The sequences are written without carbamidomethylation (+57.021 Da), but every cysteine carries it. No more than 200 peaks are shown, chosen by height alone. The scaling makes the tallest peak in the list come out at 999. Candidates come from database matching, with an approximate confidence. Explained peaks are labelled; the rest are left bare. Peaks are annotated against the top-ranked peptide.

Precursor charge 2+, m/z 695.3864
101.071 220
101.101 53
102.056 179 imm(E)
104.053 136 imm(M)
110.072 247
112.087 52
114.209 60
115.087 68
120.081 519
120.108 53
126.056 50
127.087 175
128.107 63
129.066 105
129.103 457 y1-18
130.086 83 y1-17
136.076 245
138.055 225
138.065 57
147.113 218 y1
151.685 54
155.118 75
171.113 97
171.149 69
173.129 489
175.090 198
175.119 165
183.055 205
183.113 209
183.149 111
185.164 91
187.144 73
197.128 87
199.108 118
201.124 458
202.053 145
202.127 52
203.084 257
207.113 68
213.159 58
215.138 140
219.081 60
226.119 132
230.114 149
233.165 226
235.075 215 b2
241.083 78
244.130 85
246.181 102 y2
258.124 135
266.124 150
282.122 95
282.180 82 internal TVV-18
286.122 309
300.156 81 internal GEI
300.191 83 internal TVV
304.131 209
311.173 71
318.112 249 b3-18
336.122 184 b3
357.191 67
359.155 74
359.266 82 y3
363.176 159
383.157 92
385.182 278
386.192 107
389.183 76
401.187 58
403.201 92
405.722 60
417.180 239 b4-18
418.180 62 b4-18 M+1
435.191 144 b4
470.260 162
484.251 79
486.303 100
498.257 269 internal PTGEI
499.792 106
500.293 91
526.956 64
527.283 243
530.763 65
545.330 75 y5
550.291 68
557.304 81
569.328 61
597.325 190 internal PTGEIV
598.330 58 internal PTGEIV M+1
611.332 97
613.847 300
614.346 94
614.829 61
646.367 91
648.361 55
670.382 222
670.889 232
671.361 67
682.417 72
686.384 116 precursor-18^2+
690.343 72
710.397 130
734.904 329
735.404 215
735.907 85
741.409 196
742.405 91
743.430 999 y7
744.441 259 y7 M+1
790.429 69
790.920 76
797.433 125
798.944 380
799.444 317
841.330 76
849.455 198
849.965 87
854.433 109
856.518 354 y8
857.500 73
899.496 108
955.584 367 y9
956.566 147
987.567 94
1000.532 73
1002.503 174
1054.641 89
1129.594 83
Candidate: AM(+31.99)TVVLPTGEIVK
Assignment confidence: medium
Precursor neutral mass: 1388.758 Da

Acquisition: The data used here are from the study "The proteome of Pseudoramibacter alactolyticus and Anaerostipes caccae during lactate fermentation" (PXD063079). The study covers Anaerostipes caccae and Pseudoramibacter alactolyticus. Experimental condition: material: cells; time: mid-exponential phase. The peptides come from proteins digested with trypsin. Spectra were recorded on Q Exactive using HCD fragmentation.